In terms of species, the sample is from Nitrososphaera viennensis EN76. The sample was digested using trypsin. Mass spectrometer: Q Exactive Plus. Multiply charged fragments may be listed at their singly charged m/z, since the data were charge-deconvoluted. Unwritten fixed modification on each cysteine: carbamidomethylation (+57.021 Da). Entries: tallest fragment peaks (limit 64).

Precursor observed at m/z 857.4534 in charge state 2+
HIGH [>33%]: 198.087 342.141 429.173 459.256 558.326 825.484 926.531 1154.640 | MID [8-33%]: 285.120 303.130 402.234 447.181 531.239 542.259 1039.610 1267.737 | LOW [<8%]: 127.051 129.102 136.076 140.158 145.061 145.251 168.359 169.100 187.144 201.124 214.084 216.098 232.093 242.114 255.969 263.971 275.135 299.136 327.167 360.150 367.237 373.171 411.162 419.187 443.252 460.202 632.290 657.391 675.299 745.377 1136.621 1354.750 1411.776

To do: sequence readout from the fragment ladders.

A neutral mass of 1712.892 Da follows from the precursor at m/z 857.4534 with charge 2+.

The y-ion series, read from the C-terminus, with a start of 19.018 (water plus a proton):
y? 402.234: +383.216 = unidentified residues
y? 459.256: +57.022 = G
y? 558.326: +99.070 = V
y? 657.391: +99.065 = V
y? 825.484: +168.093 = possibly A + P (order not shown)
y? 926.531: +101.047 = T
y? 1039.610: +113.079 = L/I
y? 1154.640: +115.030 = D
y? 1267.737: +113.097 = L/I
y? 1354.750: +87.013 = S
y? 1411.776: +57.026 = G
Beyond the last y ion, up to the whole peptide (MH+): 302.12 = unidentified residues

From the N-terminus, the b series, with one proton (1.007) as its origin:
b? 145.061: +144.054 = possibly G + S (order not shown)
b? 216.098: +71.037 = A
b? 303.130: +87.032 = S
b? 360.150: +57.020 = G
b? 447.181: +87.031 = S
b? 675.299: +228.118 = possibly D + L/I, or E + V (order not shown)

Reading, N- to C-terminus: [gap 144.054]ASGSLDLT[gap 168.093]VVG[gap 383.216] (unresolved stretches are given as masses). Each L may be isoleucine.

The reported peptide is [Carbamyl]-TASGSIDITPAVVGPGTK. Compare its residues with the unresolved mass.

- [Carbamyl]-T: calculated 144.053, observed 144.054
- PA: calculated 168.090, observed 168.093
- PGTK: calculated 383.217, observed 383.216
Peptide mass: 1712.894 Da (calculated).

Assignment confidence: 90%
Peak assignments:
m/z 402.234: y4
m/z 459.256: y5
m/z 558.326: y6
m/z 657.391: y7
m/z 825.484: y9
m/z 926.531: y10
m/z 1039.610: y11
m/z 1154.640: y12
m/z 1267.737: y13
m/z 1354.750: y14
m/z 1411.776: y15
m/z 145.061: b1
m/z 216.098: b2
m/z 303.130: b3
m/z 360.150: b4
m/z 447.181: b5
m/z 675.299: b7
m/z 129.102: y1-H2O
m/z 1136.621: y12-H2O
m/z 198.087: b2-H2O
m/z 285.120: b3-H2O
m/z 342.141: b4-H2O
m/z 429.173: b5-H2O
m/z 542.259: b6-H2O
m/z 275.135: a3
m/z 419.187: a5
m/z 201.124: int. SI
m/z 214.084: int. SGS-H2O
m/z 232.093: int. SGS
m/z 367.237: int. PAVV
m/z 373.171: int. GSID
m/z 443.252: int. IDIT